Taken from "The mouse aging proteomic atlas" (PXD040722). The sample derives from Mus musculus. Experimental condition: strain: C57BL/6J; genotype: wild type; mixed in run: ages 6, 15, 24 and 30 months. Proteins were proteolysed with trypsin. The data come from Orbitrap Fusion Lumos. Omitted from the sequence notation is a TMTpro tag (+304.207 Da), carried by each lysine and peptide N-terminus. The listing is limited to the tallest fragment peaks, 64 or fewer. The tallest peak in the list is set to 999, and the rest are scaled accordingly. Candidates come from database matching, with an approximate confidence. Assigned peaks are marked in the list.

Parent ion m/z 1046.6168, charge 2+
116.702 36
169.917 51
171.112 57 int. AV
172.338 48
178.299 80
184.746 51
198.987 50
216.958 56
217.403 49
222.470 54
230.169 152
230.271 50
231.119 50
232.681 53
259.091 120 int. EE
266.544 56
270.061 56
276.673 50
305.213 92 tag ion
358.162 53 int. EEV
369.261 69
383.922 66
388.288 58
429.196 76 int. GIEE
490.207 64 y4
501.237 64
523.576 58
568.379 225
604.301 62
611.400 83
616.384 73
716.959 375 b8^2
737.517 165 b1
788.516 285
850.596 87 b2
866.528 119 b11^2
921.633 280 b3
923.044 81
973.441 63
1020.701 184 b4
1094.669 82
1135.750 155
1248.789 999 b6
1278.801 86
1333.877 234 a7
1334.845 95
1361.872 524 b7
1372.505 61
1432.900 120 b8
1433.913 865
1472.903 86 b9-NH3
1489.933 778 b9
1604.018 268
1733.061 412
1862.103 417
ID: KLAVNNIAGIEEVN
Confidence: secure, 99%
Modifications: only the fixed ones
Monoisotopic mass: 2091.2185 Da
Error: +0.3 ppm
Intensity explained: 49%
Protein: Transcription factor BTF3 homolog 4 (Btf3l4, Q9CQH7)
Observed mass: 2091.219 Da
Termini: one end was not made by the enzyme
Residues the ladder does not order: E12-N14